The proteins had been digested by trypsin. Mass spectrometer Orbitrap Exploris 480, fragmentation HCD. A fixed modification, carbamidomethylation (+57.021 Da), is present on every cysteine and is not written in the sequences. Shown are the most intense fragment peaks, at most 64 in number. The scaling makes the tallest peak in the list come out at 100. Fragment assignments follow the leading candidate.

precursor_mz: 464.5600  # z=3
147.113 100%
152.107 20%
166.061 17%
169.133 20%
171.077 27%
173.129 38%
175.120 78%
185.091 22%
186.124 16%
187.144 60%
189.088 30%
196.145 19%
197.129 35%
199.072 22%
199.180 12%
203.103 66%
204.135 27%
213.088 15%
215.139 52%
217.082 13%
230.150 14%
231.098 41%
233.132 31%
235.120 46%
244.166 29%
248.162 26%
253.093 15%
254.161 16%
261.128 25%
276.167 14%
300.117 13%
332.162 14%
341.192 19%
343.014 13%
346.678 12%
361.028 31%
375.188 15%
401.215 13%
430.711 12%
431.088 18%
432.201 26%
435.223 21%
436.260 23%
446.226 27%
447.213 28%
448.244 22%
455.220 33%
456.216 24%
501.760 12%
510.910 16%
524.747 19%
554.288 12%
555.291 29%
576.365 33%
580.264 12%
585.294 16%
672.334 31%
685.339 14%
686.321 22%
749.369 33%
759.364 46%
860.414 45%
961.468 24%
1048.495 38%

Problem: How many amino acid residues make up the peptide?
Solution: 13 amino acid residues.

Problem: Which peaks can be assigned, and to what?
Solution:
147.11	y1+
448.24	y4+
585.29	y5+
672.33	y6+
759.36	y7+
860.41	y8+
430.71	y8++
961.47	y9+
1048.50	y10+
524.75	y10++
215.14	b2+
580.26	y11-H2O++
197.13	b2-H2O+
187.14	a2+

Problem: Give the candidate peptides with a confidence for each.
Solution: LTESTTSSHDSVK (prob. 0.99)

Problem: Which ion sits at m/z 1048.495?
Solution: The peak at m/z 1048.495 belongs to y10+, i.e. the last 10 residues (STTSSHDSVK), charge 1+.